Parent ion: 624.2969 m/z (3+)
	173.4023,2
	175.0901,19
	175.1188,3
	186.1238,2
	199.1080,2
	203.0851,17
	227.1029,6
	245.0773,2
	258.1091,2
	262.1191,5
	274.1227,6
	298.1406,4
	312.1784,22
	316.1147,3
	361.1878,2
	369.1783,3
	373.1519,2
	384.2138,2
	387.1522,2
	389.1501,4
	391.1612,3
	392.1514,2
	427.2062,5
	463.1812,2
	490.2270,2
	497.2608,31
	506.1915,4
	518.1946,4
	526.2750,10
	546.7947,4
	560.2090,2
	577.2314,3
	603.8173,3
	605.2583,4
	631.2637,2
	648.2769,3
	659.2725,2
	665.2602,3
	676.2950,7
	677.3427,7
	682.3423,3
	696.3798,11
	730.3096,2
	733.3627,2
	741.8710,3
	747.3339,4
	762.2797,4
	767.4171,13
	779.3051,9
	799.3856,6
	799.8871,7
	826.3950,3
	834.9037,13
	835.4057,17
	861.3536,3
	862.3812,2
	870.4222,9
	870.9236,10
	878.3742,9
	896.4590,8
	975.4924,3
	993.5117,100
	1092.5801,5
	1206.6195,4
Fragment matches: [(175.1188, "y1"), (312.1784, "y2"), (427.2062, "y3"), (526.2750, "y4"), (696.3798, "y6"), (767.4171, "y7"), (384.2138, "y7++"), (896.4590, "y8"), (993.5117, "y9"), (497.2608, "y9++"), (1092.5801, "y10"), (546.7947, "y10++"), (1206.6195, "y11"), (603.8173, "y11++"), (741.8710, "y13++"), (799.3856, "y14++"), (834.9037, "y15++"), (870.4222, "y16++"), (203.0851, "b2"), (274.1227, "b3"), (389.1501, "b4"), (518.1946, "b5"), (665.2602, "b6"), (779.3051, "b7"), (878.3742, "b8"), (733.3627, "y13-NH3++"), (826.3950, "y15-NH3++"), (762.2797, "b7-NH3"), (861.3536, "b8-NH3"), (175.0901, "a2"), (199.1080, "int. PE-CO"), (227.1029, "int. PE"), (245.0773, "int. DE"), (258.1091, "int. AAD"), (262.1191, "int. FN"), (298.1406, "int. PEA"), (316.1147, "int. ADE"), (361.1878, "int. FNV"), (369.1783, "int. PEAA"), (373.1519, "int. EFN-H2O"), (387.1522, "int. AADE"), (391.1612, "int. EFN"), (463.1812, "int. ADEF"), (490.2270, "int. EFNV"), (506.1915, "int. DEFN"), (799.8871, "y14++ 13C"), (835.4057, "y15++ 13C"), (870.9236, "y16++ 13C")]
Best candidate: MAADEFNVPEAAVVDHR, 0.99
Precursor error: +0.5 ppm; Bond coverage: 15 of 16; Protein match: Transketolase (tkt1, A0A0D8FXP6); Organism: Ferrimicrobium acidiphilum; Measured neutral mass: 1869.869 Da; Residues the ladder does not order: A12-V13

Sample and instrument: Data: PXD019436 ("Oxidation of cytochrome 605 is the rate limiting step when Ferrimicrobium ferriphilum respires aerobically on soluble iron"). Organism: Ferrimicrobium acidiphilum DSM 19497. Recorded for this sample: run type: fraction series; strain: DSM 19497; material: cells; fraction: basic reverse phase fraction 06. The proteins were cleaved with trypsin. The instrument in this experiment was Orbitrap Fusion; ions were fragmented by HCD.